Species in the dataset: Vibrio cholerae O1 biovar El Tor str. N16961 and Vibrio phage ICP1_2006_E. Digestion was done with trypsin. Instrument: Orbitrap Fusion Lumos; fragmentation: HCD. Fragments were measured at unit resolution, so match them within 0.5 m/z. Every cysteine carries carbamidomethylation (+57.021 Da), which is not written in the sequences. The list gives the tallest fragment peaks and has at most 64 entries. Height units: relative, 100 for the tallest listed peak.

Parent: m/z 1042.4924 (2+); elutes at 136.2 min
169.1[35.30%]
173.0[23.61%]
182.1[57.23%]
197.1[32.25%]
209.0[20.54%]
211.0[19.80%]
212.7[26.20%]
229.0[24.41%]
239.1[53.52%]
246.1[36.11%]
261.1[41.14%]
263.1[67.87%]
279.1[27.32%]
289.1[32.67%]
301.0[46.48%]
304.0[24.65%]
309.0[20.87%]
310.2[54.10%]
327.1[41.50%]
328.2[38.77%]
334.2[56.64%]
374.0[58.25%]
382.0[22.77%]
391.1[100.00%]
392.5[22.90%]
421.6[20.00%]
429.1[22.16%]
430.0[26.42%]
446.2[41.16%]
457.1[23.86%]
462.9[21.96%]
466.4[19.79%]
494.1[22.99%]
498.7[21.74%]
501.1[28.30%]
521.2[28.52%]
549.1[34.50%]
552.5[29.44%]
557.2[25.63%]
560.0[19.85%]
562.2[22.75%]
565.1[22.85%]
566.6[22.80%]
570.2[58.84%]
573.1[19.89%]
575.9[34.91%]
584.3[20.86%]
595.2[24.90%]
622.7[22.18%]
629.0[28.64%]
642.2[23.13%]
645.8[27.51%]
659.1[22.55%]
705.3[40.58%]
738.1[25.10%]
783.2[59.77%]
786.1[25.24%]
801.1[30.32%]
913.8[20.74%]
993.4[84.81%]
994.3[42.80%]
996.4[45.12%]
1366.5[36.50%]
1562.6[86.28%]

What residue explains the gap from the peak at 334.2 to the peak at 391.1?
Gap of 56.9 observed, consistent with residue mass 57.0 for glycine (G).

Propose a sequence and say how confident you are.
DM[+15.9949]AGMPVMELPLSFMEAAK
Conf.: 99%
Alternatives: none close

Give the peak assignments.
289.1 = y(3); 549.1 = y(5); 783.2 = y(7); 993.4 = y(9); 1366.5 = y(12); 1562.6 = y(14); 263.1 = b(2); 334.2 = b(3); 391.1 = b(4); 494.1 = a(5); 994.3 = y(9) 13C

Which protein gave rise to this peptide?
Uncharacterized protein ORF127 (ORF127, F1D1F0, Vibrio phage), residues 259 to 277.